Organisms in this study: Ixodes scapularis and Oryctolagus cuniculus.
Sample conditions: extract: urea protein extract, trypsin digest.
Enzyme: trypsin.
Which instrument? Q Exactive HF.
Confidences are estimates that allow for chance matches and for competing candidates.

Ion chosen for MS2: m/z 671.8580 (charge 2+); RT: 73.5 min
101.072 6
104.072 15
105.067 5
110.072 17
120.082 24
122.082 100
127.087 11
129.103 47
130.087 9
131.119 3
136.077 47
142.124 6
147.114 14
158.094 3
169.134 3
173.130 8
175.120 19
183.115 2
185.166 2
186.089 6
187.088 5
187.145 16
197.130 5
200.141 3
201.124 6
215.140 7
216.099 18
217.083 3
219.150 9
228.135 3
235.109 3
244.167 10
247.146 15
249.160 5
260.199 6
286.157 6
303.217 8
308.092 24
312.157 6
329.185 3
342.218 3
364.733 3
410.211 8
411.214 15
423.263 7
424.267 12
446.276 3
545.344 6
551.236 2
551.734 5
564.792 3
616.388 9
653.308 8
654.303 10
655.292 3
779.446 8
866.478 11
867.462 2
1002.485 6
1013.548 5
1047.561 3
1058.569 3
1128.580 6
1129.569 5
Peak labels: 175.12: y1; 303.22: y2; 545.34: y4; 616.39: y5; 779.45: y6; 866.48: y7; 1013.55: y8; 1128.58: y9; 564.79: y9++; 215.14: b2; 158.09: y1-NH3; 197.13: b2-H2O; 312.16: b3-H2O; 187.15: a2; 120.08: imm(F); 136.08: imm(Y)
Peptide: LTDFSYALEKR
ID confidence: near certain, 99%
PTMs: none; Molecular formula: C61H95N15O19; Calculated monoisotopic mass: 1341.6929 Da; Mass error: +6.4 ppm; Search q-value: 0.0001